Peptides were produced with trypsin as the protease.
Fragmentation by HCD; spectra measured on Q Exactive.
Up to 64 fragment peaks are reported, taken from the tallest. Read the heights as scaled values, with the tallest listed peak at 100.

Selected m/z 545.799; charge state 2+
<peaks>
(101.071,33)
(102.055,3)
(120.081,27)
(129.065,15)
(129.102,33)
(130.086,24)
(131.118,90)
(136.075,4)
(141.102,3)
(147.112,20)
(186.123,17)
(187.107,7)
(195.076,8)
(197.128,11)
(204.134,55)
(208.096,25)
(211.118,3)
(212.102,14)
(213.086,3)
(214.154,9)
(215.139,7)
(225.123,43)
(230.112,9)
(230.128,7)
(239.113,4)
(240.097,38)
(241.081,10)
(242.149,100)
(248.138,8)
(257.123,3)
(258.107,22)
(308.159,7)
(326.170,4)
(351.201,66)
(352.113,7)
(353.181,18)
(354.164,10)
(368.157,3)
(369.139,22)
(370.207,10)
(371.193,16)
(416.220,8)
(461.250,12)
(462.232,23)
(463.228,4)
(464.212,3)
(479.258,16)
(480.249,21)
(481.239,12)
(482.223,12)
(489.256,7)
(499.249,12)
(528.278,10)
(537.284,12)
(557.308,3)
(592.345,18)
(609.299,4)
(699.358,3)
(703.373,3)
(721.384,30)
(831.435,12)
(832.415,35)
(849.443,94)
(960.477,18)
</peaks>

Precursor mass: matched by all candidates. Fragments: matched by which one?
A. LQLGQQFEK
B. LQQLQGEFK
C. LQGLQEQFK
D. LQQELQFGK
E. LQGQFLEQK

The answer is LQQELQFGK, option D. Match counts for b and y ions: 4 for A, 7 for B, 4 for C, 11 for D and 4 for E.

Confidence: 99%
Fragment ions:
  147.112 y1
  204.134 y2
  351.201 y3
  479.258 y4
  592.345 y5
  721.384 y6
  849.443 y7
  489.256 y8^2
  242.149 b2
  370.207 b3
  499.249 b4
  129.102 y1-18
  130.086 y1-17
  186.123 y2-18
  187.107 y2-17
  461.250 y4-18
  462.232 y4-17
  703.373 y6-18
  831.435 y7-18
  832.415 y7-17
  416.220 y7-18^2
  960.477 y8-17
  480.249 y8-18^2
  225.123 b2-17
  353.181 b3-17
  481.239 b4-18
  482.223 b4-17
  214.154 a2
  537.284 precursor-17^2
  230.112 internal-QE-28
  240.097 internal-QE-18
  257.123 internal-QQ
  258.107 internal-QE
  371.193 internal-QEL
  101.071 imm Q
  102.055 imm E
  120.081 imm F